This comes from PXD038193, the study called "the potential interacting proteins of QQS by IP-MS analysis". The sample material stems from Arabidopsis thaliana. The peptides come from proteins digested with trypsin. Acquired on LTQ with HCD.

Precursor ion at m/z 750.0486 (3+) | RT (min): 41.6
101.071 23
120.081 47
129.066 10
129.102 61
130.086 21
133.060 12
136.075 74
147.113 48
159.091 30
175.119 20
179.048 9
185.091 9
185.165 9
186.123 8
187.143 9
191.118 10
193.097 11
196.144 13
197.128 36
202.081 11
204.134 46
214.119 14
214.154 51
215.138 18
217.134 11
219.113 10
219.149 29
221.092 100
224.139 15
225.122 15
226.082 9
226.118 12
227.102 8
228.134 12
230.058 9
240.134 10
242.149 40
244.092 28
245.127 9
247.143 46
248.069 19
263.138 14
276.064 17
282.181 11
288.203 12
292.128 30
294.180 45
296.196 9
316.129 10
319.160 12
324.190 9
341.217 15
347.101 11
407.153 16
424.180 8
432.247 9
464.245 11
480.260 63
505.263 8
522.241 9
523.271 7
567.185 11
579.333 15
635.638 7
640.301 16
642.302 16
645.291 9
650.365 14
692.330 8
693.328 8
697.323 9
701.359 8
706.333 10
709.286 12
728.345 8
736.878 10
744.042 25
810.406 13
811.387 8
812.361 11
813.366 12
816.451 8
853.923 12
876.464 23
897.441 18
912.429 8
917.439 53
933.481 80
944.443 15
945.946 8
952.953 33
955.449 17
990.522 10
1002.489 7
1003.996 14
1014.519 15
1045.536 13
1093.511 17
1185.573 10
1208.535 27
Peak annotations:
147.113 → y1 +K
204.134 → y2 +G
319.160 → y3 +D
432.247 → y4 +L
692.330 → y6 +ME
917.439 → y8 +PQ
1045.536 → y9 +K
523.271 → y9++
701.359 → y12++ +DLQ
736.878 → y13++ +A
810.406 → y14++ +F
853.923 → y15++ +S
897.441 → y16++ +S
1003.996 → y18++ +VN
242.149 → b2 +QL
341.217 → b3 +V
129.102 → y1-H2O
130.086 → y1-NH3
186.123 → y2-H2O
945.946 → y17-NH3++
224.139 → b2-H2O
225.122 → b2-NH3
324.190 → b3-NH3
944.443 → b9-H2O
101.071 → a1
214.154 → a2
744.042 → precursor-H2O+++
120.081 → F immonium
What it could be:
1) QLVNSSFADLQKPQMELDGK (99%)
Modifications: none | Formula: C97H158N26O33S | Precursor error: +1.5 ppm | Bond coverage: 14 of 19 | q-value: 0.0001 | Order not fixed by the main ion series: Q1-L2, D9-Q11, P13-Q14, M15-E16